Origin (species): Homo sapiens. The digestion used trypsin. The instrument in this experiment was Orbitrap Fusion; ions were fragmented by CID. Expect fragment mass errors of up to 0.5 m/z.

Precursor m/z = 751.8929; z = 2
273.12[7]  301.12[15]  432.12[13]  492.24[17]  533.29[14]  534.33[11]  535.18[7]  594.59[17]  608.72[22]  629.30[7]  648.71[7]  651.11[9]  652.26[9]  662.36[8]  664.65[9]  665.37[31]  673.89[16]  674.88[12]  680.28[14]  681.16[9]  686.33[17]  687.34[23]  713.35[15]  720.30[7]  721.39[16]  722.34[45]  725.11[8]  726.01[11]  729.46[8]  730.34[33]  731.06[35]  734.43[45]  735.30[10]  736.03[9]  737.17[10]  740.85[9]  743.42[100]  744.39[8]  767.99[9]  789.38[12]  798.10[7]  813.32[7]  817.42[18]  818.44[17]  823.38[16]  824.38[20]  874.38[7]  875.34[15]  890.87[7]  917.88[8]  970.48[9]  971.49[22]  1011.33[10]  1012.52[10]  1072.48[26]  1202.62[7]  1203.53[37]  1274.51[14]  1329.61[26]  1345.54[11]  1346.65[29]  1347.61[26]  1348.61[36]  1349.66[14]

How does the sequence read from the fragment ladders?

The precursor, m/z 751.8929 with charge state 2+, has neutral mass 1501.771 Da.

The y series goes from the C-terminus, and its starting value is water plus a proton (19.018):
y? 492.24: +473.22 = an unassigned stretch
y? 629.30: +137.06 = H
y? 686.33: +57.03 = G
y? 823.38: +137.05 = H
y? 970.48: +147.10 = F
y? 1202.62: +232.14 = a gap that could be M + T
Subtract the last y ion from the whole peptide (MH+): 300.16 = A with the terminal +229.16

b ions in order from the N-terminus, measured from a proton (1.007):
b1 301.12: +300.11 = A with the terminal +229.16
b2 432.12: +131.00 = M
b3 533.29: +101.17 = T
b4 680.28: +146.99 = F
b5 817.42: +137.14 = H
b6 874.38: +56.96 = G
b7 1011.33: +136.95 = H
From the final b ion to the whole peptide (MH+ minus water): 473.44 = an unassigned stretch

Together the steps give (tmt)-AMTFHGH(473.22 Da), with each open stretch written as its mass.

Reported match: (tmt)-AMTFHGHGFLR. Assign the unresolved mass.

473.22 = GFLR (calculated 473.275)
Peptide mass: 1501.782 Da (calculated).

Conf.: fairly confident
Interpreted peaks: 273.12 (a1) | 301.12 (b1) | 432.12 (b2) | 492.24 (y4) | 533.29 (b3) | 629.30 (y5) | 662.36 (b4-H2O) | 680.28 (b4) | 686.33 (y6) | 817.42 (b5) | 823.38 (y7) | 874.38 (b6) | 970.48 (y8) | 1011.33 (b7) | 1202.62 (y10)